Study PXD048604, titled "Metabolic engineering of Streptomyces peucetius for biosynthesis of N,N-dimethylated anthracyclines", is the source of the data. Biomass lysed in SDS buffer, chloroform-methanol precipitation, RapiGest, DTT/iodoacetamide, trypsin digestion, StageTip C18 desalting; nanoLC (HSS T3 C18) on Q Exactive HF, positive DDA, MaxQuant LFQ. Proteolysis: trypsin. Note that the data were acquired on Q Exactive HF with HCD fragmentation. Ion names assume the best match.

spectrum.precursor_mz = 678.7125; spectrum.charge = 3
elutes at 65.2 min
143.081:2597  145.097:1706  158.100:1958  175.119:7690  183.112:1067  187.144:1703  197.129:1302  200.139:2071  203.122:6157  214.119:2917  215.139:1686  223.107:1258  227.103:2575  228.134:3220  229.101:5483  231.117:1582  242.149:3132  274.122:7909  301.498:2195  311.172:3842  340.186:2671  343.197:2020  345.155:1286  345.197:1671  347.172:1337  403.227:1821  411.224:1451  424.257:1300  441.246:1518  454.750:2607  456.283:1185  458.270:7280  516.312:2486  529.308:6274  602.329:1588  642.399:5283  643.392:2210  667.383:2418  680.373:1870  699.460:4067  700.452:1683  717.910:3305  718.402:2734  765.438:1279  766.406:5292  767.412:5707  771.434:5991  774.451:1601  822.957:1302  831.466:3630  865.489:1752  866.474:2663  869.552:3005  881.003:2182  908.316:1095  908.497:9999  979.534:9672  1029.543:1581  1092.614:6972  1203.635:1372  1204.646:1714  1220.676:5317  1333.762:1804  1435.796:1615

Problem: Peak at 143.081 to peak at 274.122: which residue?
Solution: Peak-to-peak difference 131.041; matches methionine (M), residue mass 131.040.

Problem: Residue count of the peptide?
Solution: 19 amino acid residues.

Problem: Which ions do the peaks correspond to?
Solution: y1 = 175.119; y4 = 458.270; y5 = 529.308; y6 = 642.399; y7 = 771.434; y8 = 908.497; y8²⁺ = 454.750; y9 = 979.534; y10 = 1092.614; y11 = 1220.676; y12 = 1333.762; y12²⁺ = 667.383; y13²⁺ = 717.910; y14²⁺ = 774.451; y15²⁺ = 831.466; y16²⁺ = 881.003; b2 = 143.081; b3 = 274.122; y4-NH3 = 441.246; y11-NH3 = 1203.635; y11-NH3²⁺ = 602.329; y14-H2O²⁺ = 765.438; y15-NH3²⁺ = 822.957; int LT-CO = 187.144; int LT-H2O = 197.129; int NL-CO = 200.139; int MV-CO = 203.122; int VN = 214.119; int LT = 215.139; int NL = 228.134; int MV = 231.117; int LQ = 242.149; int TLQ = 343.197; int ELAP = 411.224; int LTLQ = 456.283; y11-NH3 iso1 = 1204.646

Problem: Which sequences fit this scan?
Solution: AAMVNLTLQLAHELAPSVR (0.99)